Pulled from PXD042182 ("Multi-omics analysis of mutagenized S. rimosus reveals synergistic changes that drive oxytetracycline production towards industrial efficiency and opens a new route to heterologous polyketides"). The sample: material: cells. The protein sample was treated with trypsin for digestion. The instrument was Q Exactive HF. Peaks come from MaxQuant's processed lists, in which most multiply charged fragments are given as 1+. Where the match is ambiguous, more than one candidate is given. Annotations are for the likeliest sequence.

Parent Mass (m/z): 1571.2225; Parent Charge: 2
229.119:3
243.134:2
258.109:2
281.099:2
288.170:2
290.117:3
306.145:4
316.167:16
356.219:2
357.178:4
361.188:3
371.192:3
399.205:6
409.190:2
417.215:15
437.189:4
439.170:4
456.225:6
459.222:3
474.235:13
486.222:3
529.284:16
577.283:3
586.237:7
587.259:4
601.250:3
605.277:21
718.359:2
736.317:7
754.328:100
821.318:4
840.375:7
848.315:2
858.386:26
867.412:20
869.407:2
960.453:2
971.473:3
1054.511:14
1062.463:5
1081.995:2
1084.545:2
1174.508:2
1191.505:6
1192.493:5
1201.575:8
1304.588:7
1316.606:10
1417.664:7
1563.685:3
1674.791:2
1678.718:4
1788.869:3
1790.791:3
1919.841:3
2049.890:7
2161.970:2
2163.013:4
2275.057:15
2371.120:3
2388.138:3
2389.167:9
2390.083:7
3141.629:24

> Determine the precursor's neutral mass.
It is 3140.430 Da, since (m/z − 1.00728) × 2 gives that value.

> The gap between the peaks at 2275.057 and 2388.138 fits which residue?
Delta = 113.081; match: leucine or isoleucine (L/I) (residue mass 113.084).

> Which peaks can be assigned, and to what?
y2 +MM (281.099); y4 +TG (439.170); y5 +F (586.237); y7 +PA (754.328); y8 +L (867.412); b2 +DL (229.119); b3 +Q (357.178); b4 +E (486.222); b5 +D (601.250); b7 +KE (858.386); b9 +PV (1054.511); b10 +F (1201.575); b11 +D (1316.606); b13 +SC[+57.0215] (1563.685); b14 +D (1678.718); b16 +QL (1919.841); b18 +EI (2161.970); b19 +L (2275.057); b20 +L (2388.138); y7-H2O (736.317); b7-H2O (840.375); b20-NH3 (2371.120); internal-LE (243.134); internal-QE (258.109); internal-TGM (290.117); internal-FTG (306.145); internal-PAF (316.167); internal-LEI (356.219); internal-LQE (371.192); internal-PAFT (417.215); internal-FTGM (437.189); internal-PVFD (459.222); internal-PAFTG (474.235); internal-PAFTGM (605.277)

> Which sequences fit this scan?
DLQEDKEPVFDSC[+57.0215]DQLEILLPAFTGMM [99%]